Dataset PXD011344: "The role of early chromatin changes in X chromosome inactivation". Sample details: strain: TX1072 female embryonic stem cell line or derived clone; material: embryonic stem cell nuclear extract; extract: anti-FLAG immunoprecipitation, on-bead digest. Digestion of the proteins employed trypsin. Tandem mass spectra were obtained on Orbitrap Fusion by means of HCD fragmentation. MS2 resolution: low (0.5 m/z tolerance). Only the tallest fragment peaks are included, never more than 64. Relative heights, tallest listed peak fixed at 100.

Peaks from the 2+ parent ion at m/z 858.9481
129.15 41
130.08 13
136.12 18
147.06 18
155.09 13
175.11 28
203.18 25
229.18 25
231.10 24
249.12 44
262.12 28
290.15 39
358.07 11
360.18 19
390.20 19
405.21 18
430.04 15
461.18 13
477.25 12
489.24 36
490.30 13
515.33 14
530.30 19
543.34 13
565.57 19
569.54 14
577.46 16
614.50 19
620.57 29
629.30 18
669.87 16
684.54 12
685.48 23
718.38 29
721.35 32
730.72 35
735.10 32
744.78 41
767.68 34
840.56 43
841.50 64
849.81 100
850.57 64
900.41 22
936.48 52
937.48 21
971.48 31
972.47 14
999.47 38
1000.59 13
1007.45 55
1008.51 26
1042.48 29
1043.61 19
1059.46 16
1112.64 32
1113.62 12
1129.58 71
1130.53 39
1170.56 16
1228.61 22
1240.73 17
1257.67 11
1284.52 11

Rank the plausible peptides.
1) TFVEKLVQEQGSHSK, probability 0.99

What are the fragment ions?
m/z 129.15: y1-H2O
m/z 147.06: y1
m/z 231.10: b2-H2O
m/z 249.12: b2
m/z 477.25: b4
m/z 515.33: y5
m/z 577.46: a5
m/z 685.48: y12 2+
m/z 718.38: b6
m/z 735.10: y13 2+
m/z 849.81: precursor-H2O 2+
m/z 900.41: y8
m/z 999.47: y9
m/z 1000.59: y9 M+1
m/z 1112.64: y10
m/z 1113.62: y10 M+1
m/z 1240.73: y11

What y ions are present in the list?
y1, y5, y8, y9, y10, y11, y12 and y13.

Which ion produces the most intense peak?
The m/z 849.81 peak is precursor-H2O 2+, meaning the whole peptide after loss of water.